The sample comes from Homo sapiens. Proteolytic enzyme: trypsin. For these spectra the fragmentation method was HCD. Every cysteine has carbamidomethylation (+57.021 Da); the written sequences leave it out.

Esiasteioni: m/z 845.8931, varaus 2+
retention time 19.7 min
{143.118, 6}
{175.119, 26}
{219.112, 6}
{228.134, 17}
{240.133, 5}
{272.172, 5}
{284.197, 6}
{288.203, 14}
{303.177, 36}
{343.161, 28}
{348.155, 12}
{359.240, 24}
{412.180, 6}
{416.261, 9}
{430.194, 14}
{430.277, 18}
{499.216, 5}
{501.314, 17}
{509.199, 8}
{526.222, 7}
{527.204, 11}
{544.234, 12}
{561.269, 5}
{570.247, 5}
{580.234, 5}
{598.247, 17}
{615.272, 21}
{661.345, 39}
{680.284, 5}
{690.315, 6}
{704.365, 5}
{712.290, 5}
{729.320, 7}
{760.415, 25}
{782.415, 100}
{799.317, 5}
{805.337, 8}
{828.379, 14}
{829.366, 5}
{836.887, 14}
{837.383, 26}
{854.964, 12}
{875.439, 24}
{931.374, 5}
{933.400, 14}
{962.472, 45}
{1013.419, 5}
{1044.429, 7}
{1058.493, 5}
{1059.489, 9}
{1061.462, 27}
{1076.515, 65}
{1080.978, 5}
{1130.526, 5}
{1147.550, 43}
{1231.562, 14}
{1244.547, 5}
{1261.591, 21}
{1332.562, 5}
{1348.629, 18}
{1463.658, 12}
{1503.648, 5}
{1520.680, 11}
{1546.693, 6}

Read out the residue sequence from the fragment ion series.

Since the precursor at m/z 845.8931 has charge 2+, its neutral mass is 1689.772 Da.

y ladder from the C-terminus, baseline water + proton = 19.018:
y1 175.119: +156.101 = R
y2 288.203: +113.084 = L/I
y3 359.240: +71.037 = A
y4 430.277: +71.037 = A
y5 501.314: +71.037 = A
y6 661.345: +160.031 = C(+57.02)
y7 760.415: +99.070 = V
y8 875.439: +115.024 = D
y9 962.472: +87.033 = S
y10 1076.515: +114.043 = N
y11 1147.550: +71.035 = A
y12 1261.591: +114.041 = N
y13 1348.629: +87.038 = S
y14 1463.658: +115.029 = D
y15 1520.680: +57.022 = G
Going from the last y ion to the whole peptide (MH+): 170.10 = a gap that could be A + V, or G + L/I

b ladder, starting at 1.007 for a proton, read from the N-terminus:
b2 228.134: +227.127 = a gap that could be A + R, or L/I + N, or Q + V
b3 343.161: +115.027 = D
b4 430.194: +87.033 = S
b5 544.234: +114.040 = N
b6 615.272: +71.038 = A
b7 729.320: +114.048 = N
b9 931.374: +202.054 = a gap that could be D + S

Combined: {170.10}GDSNANSDVCAAALR. These steps give only the mass of each gap. I and L are not distinguished.

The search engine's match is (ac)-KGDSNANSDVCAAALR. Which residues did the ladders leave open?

(ac)-K weighs 170.106, for the gap of 170.10.
Calculated mass 1689.774 Da; observed 1689.772 Da.

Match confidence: very strong
Peak annotations:
mz,ion
143.118,a(1)
175.119,y(1)
228.134,b(2)
288.203,y(2)
343.161,b(3)
359.240,y(3)
412.180,b(4)-H2O
430.194,b(4)
430.277,y(4)
501.314,y(5)
526.222,b(5)-H2O
527.204,b(5)-NH3
544.234,b(5)
598.247,b(6)-NH3
615.272,b(6)
661.345,y(6)
712.290,b(7)-NH3
729.320,b(7)
760.415,y(7)
799.317,b(8)-NH3
836.887,p-H2O 2+
837.383,p-NH3 2+
875.439,y(8)
931.374,b(9)
962.472,y(9)
1013.419,b(10)-NH3
1059.489,y(10)-NH3
1076.515,y(10)
1130.526,y(11)-NH3
1147.550,y(11)
1261.591,y(12)
1348.629,y(13)
1463.658,y(14)
1503.648,y(15)-NH3
1520.680,y(15)